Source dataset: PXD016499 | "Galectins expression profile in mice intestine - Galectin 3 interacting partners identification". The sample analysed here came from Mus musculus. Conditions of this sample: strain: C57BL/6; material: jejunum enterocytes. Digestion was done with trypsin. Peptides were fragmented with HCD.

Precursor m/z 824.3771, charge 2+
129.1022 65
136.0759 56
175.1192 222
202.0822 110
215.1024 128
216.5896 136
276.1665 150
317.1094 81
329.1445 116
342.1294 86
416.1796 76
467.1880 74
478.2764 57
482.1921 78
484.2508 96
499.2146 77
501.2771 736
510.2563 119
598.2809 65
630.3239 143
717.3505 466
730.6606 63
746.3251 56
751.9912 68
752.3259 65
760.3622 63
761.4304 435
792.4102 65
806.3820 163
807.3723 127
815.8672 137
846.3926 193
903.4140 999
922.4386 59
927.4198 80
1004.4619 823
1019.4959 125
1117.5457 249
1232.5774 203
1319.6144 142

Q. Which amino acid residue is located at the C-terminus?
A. R = arginine.

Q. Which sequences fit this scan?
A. VDNSS[+27.9949]LTGESEPQTR (prob. 0.90)

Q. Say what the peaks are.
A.
- y1, 175.1192
- internal NS, 202.0822
- b2, 215.1024
- y2, 276.1665
- internal DNS, 317.1094
- b3, 329.1445
- b4, 416.1796
- y4-NH3, 484.2508
- y4, 501.2771
- y5, 630.3239
- y6, 717.3505
- precursor-NH3++, 815.8672
- y7, 846.3926
- y8, 903.4140
- y9, 1004.4619
- y10, 1117.5457
- y11, 1232.5774
- y12, 1319.6144

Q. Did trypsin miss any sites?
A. Zero missed sites.

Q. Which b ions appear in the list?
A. b2, b3 and b4.

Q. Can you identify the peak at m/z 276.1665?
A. m/z 276.1665: y2, the last 2 residues (TR), charge 1+.